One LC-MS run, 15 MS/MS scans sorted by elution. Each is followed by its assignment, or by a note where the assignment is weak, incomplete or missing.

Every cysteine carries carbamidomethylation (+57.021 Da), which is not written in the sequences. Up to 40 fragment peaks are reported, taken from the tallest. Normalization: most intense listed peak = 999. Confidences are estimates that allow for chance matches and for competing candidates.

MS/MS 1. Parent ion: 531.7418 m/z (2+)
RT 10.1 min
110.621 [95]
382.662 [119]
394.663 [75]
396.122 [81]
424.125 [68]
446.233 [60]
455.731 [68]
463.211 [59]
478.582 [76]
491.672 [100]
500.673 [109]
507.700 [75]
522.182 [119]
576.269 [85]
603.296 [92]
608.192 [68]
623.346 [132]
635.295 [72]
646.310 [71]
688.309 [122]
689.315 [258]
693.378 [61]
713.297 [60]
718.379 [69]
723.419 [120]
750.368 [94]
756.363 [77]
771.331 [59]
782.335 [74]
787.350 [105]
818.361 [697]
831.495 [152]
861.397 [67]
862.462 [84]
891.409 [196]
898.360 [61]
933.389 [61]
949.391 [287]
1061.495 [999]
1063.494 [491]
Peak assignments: 818.361: y7; 949.391: y8; 689.315: y6; 446.233: y4
Ranked matches:
1) LMEENAEAR: very likely, 95%
Calculated monoisotopic mass: 1061.4812 Da
Bonds covered: 4 of 8
Neutral mass: 1061.469 Da

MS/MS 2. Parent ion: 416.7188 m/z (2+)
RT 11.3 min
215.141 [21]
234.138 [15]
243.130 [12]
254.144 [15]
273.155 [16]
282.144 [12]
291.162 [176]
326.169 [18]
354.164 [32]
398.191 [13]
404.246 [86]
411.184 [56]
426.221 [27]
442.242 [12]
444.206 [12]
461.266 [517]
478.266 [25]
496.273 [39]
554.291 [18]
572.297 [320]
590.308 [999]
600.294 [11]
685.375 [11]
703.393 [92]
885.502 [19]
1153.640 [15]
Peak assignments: 590.308: y6; 461.266: y5; 572.297: y6-H2O; 291.162: y3; 703.393: y7; 404.246: y4; 411.184: b4-H2O; 354.164: b3-H2O; 273.155: y3-H2O; 234.138: y2; 243.130: b2; 685.375: y7-H2O
Ranked matches:
1) EIEGIGSK: near certain, 98%
Calculated monoisotopic mass: 831.4338 Da
Bonds covered: 6 of 7
Neutral mass: 831.423 Da

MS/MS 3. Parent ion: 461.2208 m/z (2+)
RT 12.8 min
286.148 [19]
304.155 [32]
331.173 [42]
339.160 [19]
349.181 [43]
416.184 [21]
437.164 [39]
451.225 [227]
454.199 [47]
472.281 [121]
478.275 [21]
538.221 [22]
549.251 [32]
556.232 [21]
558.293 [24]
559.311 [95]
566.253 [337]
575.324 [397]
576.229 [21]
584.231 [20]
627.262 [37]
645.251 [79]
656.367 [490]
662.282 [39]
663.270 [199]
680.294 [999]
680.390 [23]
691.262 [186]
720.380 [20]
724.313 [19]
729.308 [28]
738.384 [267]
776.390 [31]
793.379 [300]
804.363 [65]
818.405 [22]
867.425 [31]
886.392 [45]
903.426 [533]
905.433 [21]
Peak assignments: 680.294: y5; 566.253: y4; 793.379: y6; 451.225: y3; 663.270: y5-NH3; 454.199: b4-NH3; 662.282: y5-H2O; 729.308: b6-H2O; 339.160: b3-NH3; 286.148: y2-H2O
Ranked matches:
1) QLNDFER: very likely, 85%
2) none of these: long shot, 15%
Calculated monoisotopic mass: 920.4352 Da
Bonds covered: 4 of 6
Neutral mass: 920.427 Da

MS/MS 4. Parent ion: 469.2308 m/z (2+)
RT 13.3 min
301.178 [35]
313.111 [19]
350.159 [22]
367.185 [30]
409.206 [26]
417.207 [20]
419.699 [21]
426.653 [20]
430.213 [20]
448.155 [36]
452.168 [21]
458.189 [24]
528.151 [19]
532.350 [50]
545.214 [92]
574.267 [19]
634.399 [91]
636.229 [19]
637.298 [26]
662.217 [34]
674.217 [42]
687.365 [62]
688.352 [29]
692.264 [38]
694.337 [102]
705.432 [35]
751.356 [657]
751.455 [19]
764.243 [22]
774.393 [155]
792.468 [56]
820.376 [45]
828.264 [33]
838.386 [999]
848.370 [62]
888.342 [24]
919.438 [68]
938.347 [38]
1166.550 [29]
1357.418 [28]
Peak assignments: 838.386: y8; 751.356: y7; 694.337: y6; 820.376: y8-H2O; 409.206: y3; 419.699: y8^2
Ranked matches:
1) VSGGEVDFK: likely, 80%
2) none of these: long shot, 20%
Neutral mass: 936.447 Da

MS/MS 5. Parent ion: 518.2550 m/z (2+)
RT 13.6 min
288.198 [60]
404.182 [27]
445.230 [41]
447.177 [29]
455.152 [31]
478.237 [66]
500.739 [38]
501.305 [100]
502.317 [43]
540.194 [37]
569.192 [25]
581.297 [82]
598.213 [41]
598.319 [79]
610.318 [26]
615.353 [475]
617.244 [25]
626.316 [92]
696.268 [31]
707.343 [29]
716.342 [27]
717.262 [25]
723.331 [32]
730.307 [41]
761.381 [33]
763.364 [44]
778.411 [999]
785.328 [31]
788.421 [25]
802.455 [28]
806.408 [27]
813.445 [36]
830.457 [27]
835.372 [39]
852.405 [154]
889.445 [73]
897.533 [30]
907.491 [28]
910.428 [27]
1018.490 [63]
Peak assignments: 778.411: y6; 615.353: y5; 501.305: y4; 598.319: y5-NH3; 889.445: y7-NH3; 288.198: y2; 730.307: b6-H2O; 445.230: y7-NH3^2; 761.381: y6-NH3
Ranked matches:
1) EQYNNVLR: toss-up, 45%
2) none of these: toss-up, 55%
Neutral mass: 1034.495 Da

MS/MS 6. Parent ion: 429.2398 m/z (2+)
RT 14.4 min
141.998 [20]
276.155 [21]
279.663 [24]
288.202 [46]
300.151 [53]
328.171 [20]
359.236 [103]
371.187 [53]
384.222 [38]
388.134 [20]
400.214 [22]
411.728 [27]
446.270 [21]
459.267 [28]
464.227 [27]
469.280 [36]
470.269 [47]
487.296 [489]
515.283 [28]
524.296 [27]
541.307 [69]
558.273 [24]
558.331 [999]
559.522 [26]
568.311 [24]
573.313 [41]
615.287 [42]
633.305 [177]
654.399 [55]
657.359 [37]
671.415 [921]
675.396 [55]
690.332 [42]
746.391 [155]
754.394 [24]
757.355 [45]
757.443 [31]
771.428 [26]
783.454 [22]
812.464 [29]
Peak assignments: 558.331: y5; 671.415: y6; 487.296: y4; 359.236: y3; 541.307: y5-NH3; 654.399: y6-NH3; 300.151: b3; 371.187: b4; 470.269: y4-NH3; 288.202: y2; 384.222: int LAQA
Ranked matches:
1) GELAQALR: very likely, 90%
Calculated monoisotopic mass: 856.4767 Da
Bonds covered: 5 of 7
Neutral mass: 856.465 Da

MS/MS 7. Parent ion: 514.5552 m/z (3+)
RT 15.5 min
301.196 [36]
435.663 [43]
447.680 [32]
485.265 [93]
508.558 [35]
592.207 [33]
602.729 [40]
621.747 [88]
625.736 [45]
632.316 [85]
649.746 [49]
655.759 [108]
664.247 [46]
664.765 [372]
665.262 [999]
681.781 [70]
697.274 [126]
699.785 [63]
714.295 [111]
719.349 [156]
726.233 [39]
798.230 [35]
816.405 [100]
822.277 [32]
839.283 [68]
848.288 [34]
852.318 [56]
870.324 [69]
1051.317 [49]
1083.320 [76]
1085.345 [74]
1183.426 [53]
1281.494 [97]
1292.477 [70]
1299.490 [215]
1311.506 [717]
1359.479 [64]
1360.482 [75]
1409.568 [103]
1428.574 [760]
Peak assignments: no assignments
Ranked matches: none found
Neutral mass: 1540.644 Da

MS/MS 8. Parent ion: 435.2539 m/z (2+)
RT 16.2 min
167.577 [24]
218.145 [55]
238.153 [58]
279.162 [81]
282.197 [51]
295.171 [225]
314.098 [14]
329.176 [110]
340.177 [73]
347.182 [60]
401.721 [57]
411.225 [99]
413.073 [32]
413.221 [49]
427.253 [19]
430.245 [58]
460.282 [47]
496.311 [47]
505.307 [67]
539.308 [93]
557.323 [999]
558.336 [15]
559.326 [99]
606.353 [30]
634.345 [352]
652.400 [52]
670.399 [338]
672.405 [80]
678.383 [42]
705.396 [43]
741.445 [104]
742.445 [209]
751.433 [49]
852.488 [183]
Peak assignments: 557.323: y5; 634.345: b6-H2O; 295.171: b3-H2O; 329.176: y3-H2O; 741.445: y7; 411.225: int PLEA; 505.307: b5-H2O; 652.400: y6-H2O; 460.282: y4; 705.396: b7-H2O
Ranked matches:
1) QALPLEAK: toss-up, 60%
2) none of these: toss-up, 40%
Neutral mass: 868.493 Da

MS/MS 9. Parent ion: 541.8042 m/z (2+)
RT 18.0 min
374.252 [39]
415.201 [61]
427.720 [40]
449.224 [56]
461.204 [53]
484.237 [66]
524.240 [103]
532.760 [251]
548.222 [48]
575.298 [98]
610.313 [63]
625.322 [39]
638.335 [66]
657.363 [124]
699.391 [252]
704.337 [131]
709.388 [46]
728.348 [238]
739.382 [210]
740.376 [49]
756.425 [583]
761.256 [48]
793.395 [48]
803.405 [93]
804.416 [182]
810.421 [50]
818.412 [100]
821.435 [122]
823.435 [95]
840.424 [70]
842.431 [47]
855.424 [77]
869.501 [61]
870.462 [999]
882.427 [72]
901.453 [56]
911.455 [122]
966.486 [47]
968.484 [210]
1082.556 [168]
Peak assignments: 870.462: y8; 756.425: y7; 699.391: y6; 739.382: y7-NH3; 610.313: b6; 709.388: b7
Ranked matches:
1) VINGPEVLNK: likely, 70%
2) none of these: long shot, 30%
Neutral mass: 1081.594 Da

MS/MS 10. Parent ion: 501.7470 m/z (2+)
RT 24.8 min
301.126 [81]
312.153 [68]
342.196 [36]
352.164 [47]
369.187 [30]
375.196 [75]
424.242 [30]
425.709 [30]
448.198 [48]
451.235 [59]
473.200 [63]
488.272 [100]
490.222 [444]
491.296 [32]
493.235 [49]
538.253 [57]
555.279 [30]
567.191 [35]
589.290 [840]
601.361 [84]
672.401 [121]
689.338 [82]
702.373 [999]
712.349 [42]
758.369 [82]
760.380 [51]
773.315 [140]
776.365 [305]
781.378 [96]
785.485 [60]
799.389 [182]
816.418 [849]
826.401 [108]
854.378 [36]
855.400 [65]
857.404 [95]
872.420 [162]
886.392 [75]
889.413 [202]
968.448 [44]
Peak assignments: 702.373: y6; 816.418: y7; 589.290: y5; 490.222: y4; 799.389: y7-NH3; 301.126: b2; 375.196: y3; 473.200: y4-NH3; 493.235: parent-NH3^2
Ranked matches:
1) WNLVDEAR: very likely, 95%
Calculated monoisotopic mass: 1001.4930 Da
Bonds covered: 5 of 7
Neutral mass: 1001.479 Da

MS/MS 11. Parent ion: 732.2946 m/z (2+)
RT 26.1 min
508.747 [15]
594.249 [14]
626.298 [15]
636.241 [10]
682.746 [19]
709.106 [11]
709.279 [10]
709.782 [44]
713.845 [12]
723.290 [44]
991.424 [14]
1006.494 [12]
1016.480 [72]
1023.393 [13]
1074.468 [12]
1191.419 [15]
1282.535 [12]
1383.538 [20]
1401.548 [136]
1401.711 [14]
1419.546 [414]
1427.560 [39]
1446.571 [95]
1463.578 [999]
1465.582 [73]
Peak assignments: no assignments
Ranked matches: no reliable match
Neutral mass: 1462.575 Da

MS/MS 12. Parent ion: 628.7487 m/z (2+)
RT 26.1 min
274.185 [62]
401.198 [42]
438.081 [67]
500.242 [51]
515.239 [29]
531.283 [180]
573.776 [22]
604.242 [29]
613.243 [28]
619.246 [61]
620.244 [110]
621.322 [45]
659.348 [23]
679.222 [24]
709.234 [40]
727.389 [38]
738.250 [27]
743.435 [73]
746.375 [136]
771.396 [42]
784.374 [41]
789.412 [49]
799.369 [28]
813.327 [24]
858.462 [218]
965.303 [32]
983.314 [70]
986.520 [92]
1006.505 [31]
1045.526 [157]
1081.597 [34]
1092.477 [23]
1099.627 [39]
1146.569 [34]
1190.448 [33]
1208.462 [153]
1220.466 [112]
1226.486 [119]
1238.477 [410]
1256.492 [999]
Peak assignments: no assignments
Ranked matches: no reliable match
Neutral mass: 1255.483 Da

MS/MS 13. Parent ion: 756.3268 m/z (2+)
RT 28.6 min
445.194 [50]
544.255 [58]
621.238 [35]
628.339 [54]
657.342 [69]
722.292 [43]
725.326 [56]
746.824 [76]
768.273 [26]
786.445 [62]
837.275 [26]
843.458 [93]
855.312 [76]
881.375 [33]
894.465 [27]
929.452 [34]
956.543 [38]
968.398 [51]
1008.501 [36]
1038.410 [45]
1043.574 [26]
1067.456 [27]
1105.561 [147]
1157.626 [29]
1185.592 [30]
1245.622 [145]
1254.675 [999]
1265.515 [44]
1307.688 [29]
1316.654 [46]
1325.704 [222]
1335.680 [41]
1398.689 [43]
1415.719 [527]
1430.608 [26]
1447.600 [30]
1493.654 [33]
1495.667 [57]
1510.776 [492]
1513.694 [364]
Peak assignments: no assignments
Ranked matches: unassigned
Neutral mass: 1510.639 Da

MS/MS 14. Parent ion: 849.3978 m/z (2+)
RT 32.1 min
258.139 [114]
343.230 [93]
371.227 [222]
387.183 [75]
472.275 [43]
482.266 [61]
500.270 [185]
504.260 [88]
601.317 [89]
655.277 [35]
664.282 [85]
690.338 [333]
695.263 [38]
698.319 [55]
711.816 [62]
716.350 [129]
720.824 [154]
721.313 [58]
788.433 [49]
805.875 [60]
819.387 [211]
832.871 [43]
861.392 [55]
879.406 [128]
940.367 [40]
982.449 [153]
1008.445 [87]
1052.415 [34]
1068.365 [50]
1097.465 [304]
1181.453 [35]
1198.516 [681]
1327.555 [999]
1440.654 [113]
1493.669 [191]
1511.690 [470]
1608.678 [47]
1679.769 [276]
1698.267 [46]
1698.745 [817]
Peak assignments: 1327.555: y11; 1198.516: y10; 1511.690: y13; 1493.669: y13-H2O; 720.824: y12^2; 664.282: y11^2; 387.183: y7^2; 711.816: y12-H2O^2; 655.277: y11-H2O^2
Ranked matches:
1) WALEFYDLPDTGDR: long shot, 35%
2) none of these: likely, 65%
Neutral mass: 1696.781 Da

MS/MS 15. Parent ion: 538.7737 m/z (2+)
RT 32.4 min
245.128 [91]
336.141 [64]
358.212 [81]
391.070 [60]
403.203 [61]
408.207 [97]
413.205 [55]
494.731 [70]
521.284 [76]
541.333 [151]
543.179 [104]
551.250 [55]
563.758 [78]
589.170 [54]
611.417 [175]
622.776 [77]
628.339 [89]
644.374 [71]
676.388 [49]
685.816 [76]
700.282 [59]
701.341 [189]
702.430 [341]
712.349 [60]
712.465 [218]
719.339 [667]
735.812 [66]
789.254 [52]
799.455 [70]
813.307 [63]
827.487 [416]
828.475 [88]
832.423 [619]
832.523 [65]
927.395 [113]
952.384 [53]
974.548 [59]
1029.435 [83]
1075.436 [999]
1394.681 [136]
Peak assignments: no assignments
Ranked matches: no confident match
Neutral mass: 1075.533 Da

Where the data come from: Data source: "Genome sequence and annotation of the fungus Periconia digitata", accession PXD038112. The sample was obtained from Periconia digitata. Sample details: strain: Y3 (CNCM I-4278); material: mycelium. Protease for the digest: trypsin. Instrument | timsTOF Pro.